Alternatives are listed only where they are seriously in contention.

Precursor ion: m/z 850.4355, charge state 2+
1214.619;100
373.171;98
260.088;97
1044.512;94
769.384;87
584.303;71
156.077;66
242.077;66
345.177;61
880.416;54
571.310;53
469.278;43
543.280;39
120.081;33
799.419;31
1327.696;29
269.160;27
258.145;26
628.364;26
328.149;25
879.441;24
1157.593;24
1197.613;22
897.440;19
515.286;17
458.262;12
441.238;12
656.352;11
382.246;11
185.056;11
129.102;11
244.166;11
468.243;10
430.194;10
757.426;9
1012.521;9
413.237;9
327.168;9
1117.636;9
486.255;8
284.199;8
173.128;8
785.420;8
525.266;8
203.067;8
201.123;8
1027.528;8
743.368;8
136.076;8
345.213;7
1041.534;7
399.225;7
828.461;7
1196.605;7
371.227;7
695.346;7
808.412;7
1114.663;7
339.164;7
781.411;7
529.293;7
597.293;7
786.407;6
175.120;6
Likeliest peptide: DSGLLGLFQGQN[Deamidated]SLLH (0.98)
Modifications: deamidation on N12; Formula: C75H118N20O25; Precursor mass error: -0.7 ppm; From protein: Isochorismatase domain-containing protein 2 (ISOC2, Q96AB3); Taxon: Homo sapiens; Order not shown by the fragments: D1-S2, G10-Q11
Peak assignments: 156.077 -> y1; 269.160 -> y2; 382.246 -> y3; 469.278 -> y4; 584.303 -> y5; 769.384 -> y7; 897.440 -> y8; 1044.512 -> y9; 1157.593 -> y10; 1214.619 -> y11; 1327.696 -> y12; 203.067 -> b2; 260.088 -> b3; 373.171 -> b4; 486.255 -> b5; 543.280 -> b6; 879.441 -> y8-H2O; 880.416 -> y8-NH3; 1196.605 -> y11-H2O; 185.056 -> b2-H2O; 242.077 -> b3-H2O; 468.243 -> b5-H2O; 525.266 -> b6-H2O; 785.420 -> b8-H2O; 345.177 -> a4; 458.262 -> a5; 173.128 -> internal-SL-CO; 201.123 -> internal-SL; 258.145 -> internal-SGL; 284.199 -> internal-GLL; 371.227 -> internal-SGLL; 120.081 -> imm(F)

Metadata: Source organism: Homo sapiens. Experimental condition: run type: fraction series; strain: Hep3B; material: cells; health: hepatocellular carcinoma; method: Q Exactive, data-dependent LC-MS/MS; fraction: fraction 13. Frag. method: HCD.